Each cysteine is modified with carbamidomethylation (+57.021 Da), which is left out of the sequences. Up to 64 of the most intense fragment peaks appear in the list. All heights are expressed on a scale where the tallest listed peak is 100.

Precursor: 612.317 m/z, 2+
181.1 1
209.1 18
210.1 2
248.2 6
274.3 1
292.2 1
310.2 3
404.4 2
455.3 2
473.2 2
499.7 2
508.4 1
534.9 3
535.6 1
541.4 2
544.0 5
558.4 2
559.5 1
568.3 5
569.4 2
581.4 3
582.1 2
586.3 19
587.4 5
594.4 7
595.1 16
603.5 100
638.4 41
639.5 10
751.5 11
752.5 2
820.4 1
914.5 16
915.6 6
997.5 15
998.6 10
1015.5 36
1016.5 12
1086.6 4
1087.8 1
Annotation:
541.4	y5
638.4	y6 +P
751.5	y7 +L
914.5	y8 +Y
1015.5	y9 +T
1086.6	y10 +A
544.0	y10(2+)
209.1	b2 +HA
310.2	b3 +T
473.2	b4 +Y
586.3	b5 +L
820.4	b7 +PH
997.5	y9-18
534.9	y10-18(2+)
455.3	b4-18
568.3	b5-18
558.4	a5
603.5	prec-18(2+)
569.4	b5-18 M+1
587.4	b5 M+1
639.5	y6 M+1
752.5	y7 M+1
915.6	y8 M+1
998.6	y9-18 M+1
1016.5	y9 M+1
Likeliest peptide: HATYLPHTAGR - very high, 99%
PTMs: none; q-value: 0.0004; Neutral mass: 1222.619 Da

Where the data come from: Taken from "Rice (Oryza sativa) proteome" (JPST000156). The sample originates from Oryza sativa. Recorded for this sample: material: undifferentiated cultured cells; extract: tryptic digest. Digest: trypsin. Which instrument? LTQ Orbitrap. Expect fragment mass errors of up to 0.5 m/z.